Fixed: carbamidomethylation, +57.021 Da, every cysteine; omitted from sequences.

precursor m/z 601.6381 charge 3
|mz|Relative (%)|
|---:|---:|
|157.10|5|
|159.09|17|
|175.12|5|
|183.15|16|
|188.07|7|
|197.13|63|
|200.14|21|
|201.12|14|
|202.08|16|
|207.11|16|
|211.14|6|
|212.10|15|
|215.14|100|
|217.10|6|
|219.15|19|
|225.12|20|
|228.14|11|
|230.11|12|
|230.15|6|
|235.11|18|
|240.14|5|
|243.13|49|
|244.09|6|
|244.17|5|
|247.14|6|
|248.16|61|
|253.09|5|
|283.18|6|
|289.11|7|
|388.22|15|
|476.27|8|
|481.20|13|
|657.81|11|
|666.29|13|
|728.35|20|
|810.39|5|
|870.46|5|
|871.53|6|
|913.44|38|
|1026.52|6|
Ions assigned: a2 at 215.14, y2 at 248.16, b2 at 243.13, y8 at 913.44, int(NI-CO) at 200.14, y6 at 728.35, b2-H2O at 225.12, int(VF-CO) at 219.15, int(FS) at 235.11, int(FS-CO) at 207.11, int(SN) at 202.08, int(HDLD) at 481.20, y12++ at 657.81, int(NI) at 228.14, y4 at 476.27, int(SSN) at 289.11, y2-H2O at 230.15, y9 at 1026.52, int(FS-H2O) at 217.10, int(VF) at 247.14, int(HD) at 253.09
Peptide call: ELVFSSNIGQHDLDTK - 90%
Chemical formula: C78H123N21O28; From protein: Translation initiation factor IF-3, mitochondrial (Mtif3, Q9CZD5); Order not shown by the fragments: E1-L2, V3-F4, S5-N7, G9-Q10, H11-D12, L13-D14, T15-K16

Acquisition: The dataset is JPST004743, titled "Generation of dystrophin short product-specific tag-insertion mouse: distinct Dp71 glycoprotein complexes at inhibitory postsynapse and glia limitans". The sample originates from Mus musculus. The study built a mouse with a hemagglutinin (HA) tag inserted specifically into the short dystrophin product Dp71, to follow native Dp71 expression in the brain. Anti-HA pull-downs were used to find Dp71 binding partners in synaptic and glial complexes. The one run deposited comes from the tag-insertion (transgenic) mouse. Cleaved with trypsin. Precursors were fragmented using HCD; instrument: Q Exactive.